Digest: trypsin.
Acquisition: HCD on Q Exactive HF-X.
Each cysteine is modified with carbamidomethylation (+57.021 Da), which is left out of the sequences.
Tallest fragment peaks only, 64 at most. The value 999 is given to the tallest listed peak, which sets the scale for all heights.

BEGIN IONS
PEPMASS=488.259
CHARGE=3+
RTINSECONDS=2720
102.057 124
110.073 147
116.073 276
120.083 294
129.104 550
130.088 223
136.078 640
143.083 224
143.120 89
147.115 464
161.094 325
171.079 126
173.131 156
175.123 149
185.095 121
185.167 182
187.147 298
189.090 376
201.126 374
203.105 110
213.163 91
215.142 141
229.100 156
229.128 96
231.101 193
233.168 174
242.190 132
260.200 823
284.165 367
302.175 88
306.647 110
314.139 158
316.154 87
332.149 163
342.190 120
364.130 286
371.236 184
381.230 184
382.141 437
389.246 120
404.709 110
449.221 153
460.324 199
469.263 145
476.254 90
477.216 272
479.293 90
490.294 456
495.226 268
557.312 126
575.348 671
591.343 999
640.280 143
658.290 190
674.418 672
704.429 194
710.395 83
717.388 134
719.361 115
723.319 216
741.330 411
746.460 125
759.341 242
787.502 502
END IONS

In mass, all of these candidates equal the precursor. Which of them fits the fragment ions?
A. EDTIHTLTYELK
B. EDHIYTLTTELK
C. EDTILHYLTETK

EDHIYTLTTELK, option B. Ion types: b and y; matched: 3 for A, 10 for B and 2 for C.

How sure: confident, 99%
Ion assignments:
- y1, 147.115
- y2, 260.200
- y3, 389.246
- y4, 490.294
- y5, 591.343
- y6, 704.429
- b3, 382.141
- b4, 495.226
- b5, 658.290
- b6, 759.341
- y1-H2O, 129.104
- y1-NH3, 130.088
- y2-H2O, 242.190
- y3-H2O, 371.236
- b3-H2O, 364.130
- b4-H2O, 477.216
- b5-H2O, 640.280
- b6-H2O, 741.330
- a1, 102.057
- internal-TT-H2O, 185.095
- internal-TL-CO, 187.147
- internal-TT, 203.105
- internal-TL, 215.142
- internal-TE, 231.101
- internal-TTE-H2O, 314.139
- internal-TTE, 332.149
- imm H, 110.073
- imm Y, 136.078